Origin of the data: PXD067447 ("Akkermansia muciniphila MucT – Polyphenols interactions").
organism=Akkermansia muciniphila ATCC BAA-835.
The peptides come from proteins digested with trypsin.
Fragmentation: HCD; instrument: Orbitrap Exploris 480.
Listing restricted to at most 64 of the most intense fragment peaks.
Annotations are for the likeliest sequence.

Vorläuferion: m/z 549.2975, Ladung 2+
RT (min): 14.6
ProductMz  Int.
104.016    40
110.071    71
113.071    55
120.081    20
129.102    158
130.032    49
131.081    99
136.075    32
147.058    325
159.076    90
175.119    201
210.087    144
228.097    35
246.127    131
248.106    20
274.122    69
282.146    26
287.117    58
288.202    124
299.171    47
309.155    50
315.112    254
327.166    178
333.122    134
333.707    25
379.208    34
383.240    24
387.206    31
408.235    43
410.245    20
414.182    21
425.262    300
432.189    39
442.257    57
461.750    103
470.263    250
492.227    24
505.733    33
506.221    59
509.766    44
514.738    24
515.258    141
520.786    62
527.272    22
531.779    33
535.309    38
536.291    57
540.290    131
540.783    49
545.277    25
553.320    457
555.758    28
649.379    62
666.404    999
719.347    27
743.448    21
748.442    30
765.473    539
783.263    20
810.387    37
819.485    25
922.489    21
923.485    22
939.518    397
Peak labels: 175.119: y1; 288.202: y2; 425.262: y3; 553.320: y4; 666.404: y5; 333.707: y5²⁺; 765.473: y6; 383.240: y6²⁺; 939.518: y7; 470.263: y7²⁺; 520.786: y8²⁺; 159.076: b2; 333.122: b3; 432.189: b4; 545.277: b5; 810.387: b7; 408.235: y3-NH3; 535.309: y4-H2O; 536.291: y4-NH3; 649.379: y5-NH3; 748.442: y6-NH3; 922.489: y7-NH3; 461.750: y7-NH3²⁺; 315.112: b3-H2O; 414.182: b4-H2O; 131.081: a2; 540.290: p-H2O²⁺; 540.783: p-NH3²⁺; 246.127: int C[+71.0371]V-CO; 274.122: int C[+71.0371]V; 379.208: int LQH; 387.206: int C[+71.0371]VL; 110.071: H immonium; 923.485: y7-NH3 isotope
First choice: GTC[+71.0371]VLQHIR
Conf.: probable, 90%
Theoretical neutral mass: 1096.5811 Da
Precursor mass error: -0.6 ppm
Matched intensity: 73%
Bonds covered: 8 of 8
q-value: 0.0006
From protein: Alpha-2-macroglobulin domain protein (Amuc_1565, B2ULJ9)
Organism: Akkermansia muciniphila
Precursor neutral mass: 1096.580 Da